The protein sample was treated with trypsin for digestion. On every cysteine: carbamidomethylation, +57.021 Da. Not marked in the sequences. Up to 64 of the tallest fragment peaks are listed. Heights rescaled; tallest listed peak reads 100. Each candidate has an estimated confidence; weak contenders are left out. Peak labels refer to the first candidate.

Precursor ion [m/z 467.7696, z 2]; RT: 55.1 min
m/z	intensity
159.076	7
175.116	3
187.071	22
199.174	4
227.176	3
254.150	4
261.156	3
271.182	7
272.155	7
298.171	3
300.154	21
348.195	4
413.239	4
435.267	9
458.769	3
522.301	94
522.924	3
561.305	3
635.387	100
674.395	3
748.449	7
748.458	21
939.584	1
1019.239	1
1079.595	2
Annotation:
* 635.387 = y5
* 522.301 = y4
* 187.071 = b2
* 300.154 = b3
* 748.458 = y6
* 435.267 = y3
* 272.155 = a3
* 159.076 = a2
* 413.239 = b4
* 227.176 = internal LI
* 458.769 = p-18^2
* 175.116 = y1
Suggested sequence: DALISFLR, confident
Mods: none
Calculated mass: 933.5284 Da
Precursor mass error: -4.0 ppm
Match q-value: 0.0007
Observed mass: 933.525 Da